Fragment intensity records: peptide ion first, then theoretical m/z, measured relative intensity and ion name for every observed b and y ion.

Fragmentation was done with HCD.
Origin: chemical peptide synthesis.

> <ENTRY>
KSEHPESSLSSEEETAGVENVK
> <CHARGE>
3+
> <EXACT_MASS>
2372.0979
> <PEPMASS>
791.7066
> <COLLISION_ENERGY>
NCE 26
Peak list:
mz: 147.113, int: 14 y1
mz: 482.236, int: 45 b4
mz: 489.267, int: 23 y4
mz: 541.759, int: 20 b10 2+
mz: 645.357, int: 100 y6
mz: 649.797, int: 35 b12 2+
mz: 714.318, int: 37 b13 2+
mz: 716.394, int: 62 y7
mz: 778.839, int: 69 b14 2+
mz: 817.441, int: 58 y8
mz: 829.363, int: 45 b15 2+
mz: 864.882, int: 49 b16 2+
mz: 942.927, int: 22 b18 2+
mz: 946.442, int: 62 y18 2+
mz: 995.479, int: 27 b9
mz: 1064.469, int: 17 b20 2+
mz: 1075.527, int: 31 y10
mz: 1082.511, int: 24 b10
END

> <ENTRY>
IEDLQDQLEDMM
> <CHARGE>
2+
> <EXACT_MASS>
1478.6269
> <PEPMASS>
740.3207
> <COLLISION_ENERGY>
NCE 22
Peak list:
mz: 150.058, int: 49 y1
mz: 281.099, int: 48 y2
mz: 358.161, int: 28 b3
mz: 396.126, int: 22 y3
mz: 471.245, int: 11 b4
mz: 525.168, int: 21 y4
mz: 599.304, int: 35 b5
mz: 638.252, int: 22 y5
mz: 714.330, int: 17 b6
mz: 766.311, int: 13 y6
mz: 842.389, int: 36 b7
mz: 881.338, int: 15 y7
mz: 955.473, int: 33 b8
mz: 1009.396, int: 6 y8
mz: 1084.516, int: 26 b9
mz: 1199.543, int: 100 b10
mz: 1330.583, int: 20 b11
END

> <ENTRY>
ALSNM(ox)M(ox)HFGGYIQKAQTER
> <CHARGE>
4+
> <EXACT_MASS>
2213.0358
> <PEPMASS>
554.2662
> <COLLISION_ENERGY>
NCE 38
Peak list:
mz: 175.119, int: 34 y1
mz: 185.128, int: 23 b2
mz: 304.162, int: 3 y2
mz: 366.704, int: 11 y6 2+
mz: 405.209, int: 14 y3
mz: 430.733, int: 2 y7 2+
mz: 487.275, int: 5 y8 2+
mz: 512.264, int: 2 y13 3+
mz: 533.268, int: 36 y4
mz: 597.317, int: 2 y10 2+
mz: 604.305, int: 100 y5
mz: 625.828, int: 12 y11 2+
mz: 699.362, int: 12 y12 2+
mz: 732.400, int: 71 y6
mz: 767.892, int: 6 y13 2+
mz: 841.395, int: 2 b15 2+
mz: 841.409, int: 2 y14 2+
mz: 860.458, int: 53 y7
mz: 973.543, int: 8 y8
mz: 1193.627, int: 2 y10
mz: 1250.649, int: 6 y11
mz: 1397.717, int: 2 y12
END

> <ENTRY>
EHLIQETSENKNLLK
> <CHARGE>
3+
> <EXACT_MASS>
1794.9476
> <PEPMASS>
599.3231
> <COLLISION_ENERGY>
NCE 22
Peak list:
mz: 147.113, int: 11 y1
mz: 260.197, int: 2 y2
mz: 267.109, int: 36 b2
mz: 365.235, int: 6 y6 2+
mz: 380.193, int: 16 b3
mz: 473.272, int: 1 y8 2+
mz: 487.324, int: 1 y4
mz: 493.277, int: 5 b4
mz: 523.796, int: 16 y9 2+
mz: 588.317, int: 14 y10 2+
mz: 652.346, int: 25 y11 2+
mz: 708.888, int: 48 y12 2+
mz: 712.344, int: 2 b12 2+
mz: 729.462, int: 2 y6
mz: 750.378, int: 9 b6
mz: 765.430, int: 100 y13 2+
mz: 768.886, int: 7 b13 2+
mz: 825.428, int: 12 b14 2+
mz: 851.426, int: 2 b7
mz: 858.504, int: 2 y7
mz: 945.536, int: 2 y8
mz: 1175.627, int: 2 y10
END

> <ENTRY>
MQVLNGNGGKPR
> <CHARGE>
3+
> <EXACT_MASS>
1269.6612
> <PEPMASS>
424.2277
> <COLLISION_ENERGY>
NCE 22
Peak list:
mz: 175.119, int: 1 y1
mz: 257.658, int: 1 y5 2+
mz: 260.106, int: 38 b2
mz: 272.172, int: 9 y2
mz: 314.680, int: 1 y6 2+
mz: 343.191, int: 5 y7 2+
mz: 359.175, int: 8 b3
mz: 400.212, int: 20 y8 2+
mz: 400.267, int: 1 y3
mz: 456.754, int: 45 y9 2+
mz: 472.259, int: 1 b4
mz: 506.288, int: 100 y10 2+
mz: 514.310, int: 5 y5
mz: 570.318, int: 21 y11 2+
mz: 628.353, int: 2 y6
mz: 643.323, int: 1 b6
mz: 685.374, int: 6 y7
mz: 799.417, int: 11 y8
mz: 912.501, int: 2 y9
END

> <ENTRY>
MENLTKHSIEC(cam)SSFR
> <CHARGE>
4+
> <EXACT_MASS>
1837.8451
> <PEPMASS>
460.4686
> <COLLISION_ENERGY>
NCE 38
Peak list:
mz: 175.119, int: 91 y1
mz: 205.113, int: 2 y3 2+
mz: 261.090, int: 35 b2
mz: 322.187, int: 60 y2
mz: 375.133, int: 21 b3
mz: 395.197, int: 5 b10 3+
mz: 409.219, int: 96 y3
mz: 471.229, int: 9 b8 2+
mz: 488.217, int: 5 b4
mz: 496.251, int: 100 y4
mz: 561.753, int: 5 y9 2+
mz: 625.801, int: 3 y10 2+
mz: 656.282, int: 38 y5
mz: 676.325, int: 8 y11 2+
mz: 785.325, int: 18 y6
mz: 898.409, int: 5 y7
mz: 941.451, int: 5 b8
mz: 985.441, int: 10 y8
END

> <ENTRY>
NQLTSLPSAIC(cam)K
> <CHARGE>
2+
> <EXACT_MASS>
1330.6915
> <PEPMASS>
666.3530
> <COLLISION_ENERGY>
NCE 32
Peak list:
mz: 147.113, int: 5 y1
mz: 243.109, int: 100 b2
mz: 307.143, int: 38 y2
mz: 338.178, int: 4 y6 2+
mz: 356.193, int: 35 b3
mz: 420.228, int: 14 y3
mz: 438.236, int: 4 y8 2+
mz: 457.241, int: 6 b4
mz: 491.265, int: 6 y4
mz: 544.273, int: 1 b5
mz: 578.297, int: 5 y5
mz: 657.357, int: 6 b6
mz: 675.349, int: 94 y6
mz: 788.433, int: 15 y7
mz: 875.466, int: 26 y8
mz: 976.513, int: 49 y9
mz: 1089.597, int: 31 y10
END

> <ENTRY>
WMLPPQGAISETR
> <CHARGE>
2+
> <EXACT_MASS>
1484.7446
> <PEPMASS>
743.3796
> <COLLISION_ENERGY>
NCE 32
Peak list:
mz: 175.119, int: 2 y1
mz: 276.167, int: 8 y2
mz: 318.127, int: 25 b2
mz: 405.209, int: 1 y3
mz: 431.211, int: 4 b3
mz: 479.751, int: 19 y9 2+
mz: 492.241, int: 3 y4
mz: 528.278, int: 100 y10 2+
mz: 584.820, int: 2 y11 2+
mz: 605.325, int: 2 y5
mz: 676.362, int: 1 y6
mz: 733.384, int: 8 y7
mz: 753.375, int: 1 b6
mz: 861.442, int: 4 y8
mz: 881.434, int: 1 b8
mz: 958.495, int: 22 y9
mz: 1055.548, int: 53 y10
mz: 1168.632, int: 9 y11
mz: 1299.673, int: 2 y12
END

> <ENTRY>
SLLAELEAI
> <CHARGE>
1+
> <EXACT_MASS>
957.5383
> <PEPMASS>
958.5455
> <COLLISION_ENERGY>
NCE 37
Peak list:
mz: 132.102, int: 11 y1
mz: 201.123, int: 100 b2
mz: 203.139, int: 7 y2
mz: 314.207, int: 91 b3
mz: 385.245, int: 31 b4
mz: 514.287, int: 20 b5
mz: 627.371, int: 5 b6
END